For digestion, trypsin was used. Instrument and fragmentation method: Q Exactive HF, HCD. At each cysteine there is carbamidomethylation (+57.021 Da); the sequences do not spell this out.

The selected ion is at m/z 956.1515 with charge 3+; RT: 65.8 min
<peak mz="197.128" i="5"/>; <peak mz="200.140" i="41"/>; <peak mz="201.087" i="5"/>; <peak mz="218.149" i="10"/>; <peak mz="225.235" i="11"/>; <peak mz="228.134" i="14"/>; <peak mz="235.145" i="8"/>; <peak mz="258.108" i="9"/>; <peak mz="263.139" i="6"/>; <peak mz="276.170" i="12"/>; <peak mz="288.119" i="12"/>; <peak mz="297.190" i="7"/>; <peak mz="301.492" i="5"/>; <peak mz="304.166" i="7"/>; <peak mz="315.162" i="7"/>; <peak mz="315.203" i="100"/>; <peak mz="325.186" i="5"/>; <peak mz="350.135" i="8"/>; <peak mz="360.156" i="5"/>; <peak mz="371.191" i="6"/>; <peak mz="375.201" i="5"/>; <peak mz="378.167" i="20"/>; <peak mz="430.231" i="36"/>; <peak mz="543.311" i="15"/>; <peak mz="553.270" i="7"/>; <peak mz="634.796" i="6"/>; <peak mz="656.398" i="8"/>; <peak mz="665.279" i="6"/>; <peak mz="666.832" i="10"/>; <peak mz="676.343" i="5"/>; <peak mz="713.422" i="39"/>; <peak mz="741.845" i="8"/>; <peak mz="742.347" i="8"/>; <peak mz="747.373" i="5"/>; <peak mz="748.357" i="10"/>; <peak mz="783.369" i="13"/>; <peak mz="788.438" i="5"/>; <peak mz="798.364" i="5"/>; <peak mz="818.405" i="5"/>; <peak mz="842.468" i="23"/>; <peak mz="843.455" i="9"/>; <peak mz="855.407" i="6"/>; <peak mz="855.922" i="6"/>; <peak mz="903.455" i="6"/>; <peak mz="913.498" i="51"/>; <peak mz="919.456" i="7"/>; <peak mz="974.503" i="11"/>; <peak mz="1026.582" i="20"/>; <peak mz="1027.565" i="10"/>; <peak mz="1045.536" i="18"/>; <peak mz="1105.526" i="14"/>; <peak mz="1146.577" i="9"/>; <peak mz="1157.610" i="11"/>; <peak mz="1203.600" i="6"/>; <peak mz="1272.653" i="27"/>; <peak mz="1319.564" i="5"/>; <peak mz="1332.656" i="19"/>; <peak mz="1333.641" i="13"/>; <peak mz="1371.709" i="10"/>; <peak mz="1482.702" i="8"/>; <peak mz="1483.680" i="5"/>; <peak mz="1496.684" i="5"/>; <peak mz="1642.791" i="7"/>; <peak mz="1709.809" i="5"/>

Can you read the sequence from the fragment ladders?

For precursor m/z 956.1515 and charge 3+: neutral mass 2865.433 Da.

The y-ion series, read from the C-terminus, with a start of 19.018 (water plus a proton):
y2 218.149: +199.131 = tentatively A + K, order unknown
y3 315.203: +97.054 = P
y4 430.231: +115.028 = D
y5 543.311: +113.080 = L/I
y6 656.398: +113.087 = L/I
y7 713.422: +57.024 = G
y8 842.468: +129.046 = E
y9 913.498: +71.030 = A
y10 1026.582: +113.084 = L/I
y11 1157.610: +131.028 = M
y12 1272.653: +115.043 = D
y13 1371.709: +99.056 = V
Gap between the last y ion and the whole peptide (MH+): 1494.73 = an unread stretch

b ions: N-terminus first, starting mass one proton (1.007):
b2 228.134: +227.127 = tentatively A + R, or L/I + N, or Q + V, order unknown
b3 325.186: +97.052 = P
b ion 788.438: +463.252 = an unread stretch
b ion 903.455: +115.017 = tentatively D
b ion 974.503: +71.048 = A
b ion 1045.536: +71.033 = A
b ion 1146.577: +101.041 = T
b ion 1203.600: +57.023 = G
b ion 1332.656: +129.056 = E
b ion 1709.809: +377.153 = an unread stretch

Given the precursor mass, the b ion at 1332.656 and the y ion at 1371.709 break bonds that are 163.08 apart: Y

Partial sequence: [227.127 Da]P[463.252 Da][115.017 Da]AATGEYVDMLAEGLLDP[199.131 Da]. L is written for L/I.

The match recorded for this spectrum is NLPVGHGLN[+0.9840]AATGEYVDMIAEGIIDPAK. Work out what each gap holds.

- NL: calculated 227.127, observed 227.127
- VGHGL: calculated 463.254, observed 463.252
- N[+0.9840]: calculated 115.027, observed 115.017
- AK: calculated 199.132, observed 199.131
Peptide mass: 2865.422 Da (calculated).

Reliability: 0.95
Ions assigned: {"internal-PV": 197.13, "a(2)": 200.14, "internal-AE": 201.09, "y(2)": 218.15, "b(2)": 228.13, "internal-YV-CO": 235.15, "internal-N[+0.9840]AA": 258.11, "internal-YV": 263.14, "internal-TGE": 288.12, "a(3)": 297.19, "y(3)": 315.20, "b(3)": 325.19, "internal-GEY": 350.14, "internal-DMI": 360.16, "internal-LN[+0.9840]AA": 371.19, "internal-YVD": 378.17, "y(4)": 430.23, "y(5)": 543.31, "y(6)": 656.40, "b(14)(2+)": 666.83, "y(7)": 713.42, "b(15)(2+)": 748.36, "b(8)": 788.44, "y(8)": 842.47, "b(17)(2+)": 855.41, "b(9)": 903.46, "y(9)": 913.50, "b(10)": 974.50, "y(10)": 1026.58, "b(11)": 1045.54, "b(12)": 1146.58, "y(11)": 1157.61, "b(13)": 1203.60, "y(12)": 1272.65, "b(14)": 1332.66, "y(13)": 1371.71, "b(17)": 1709.81}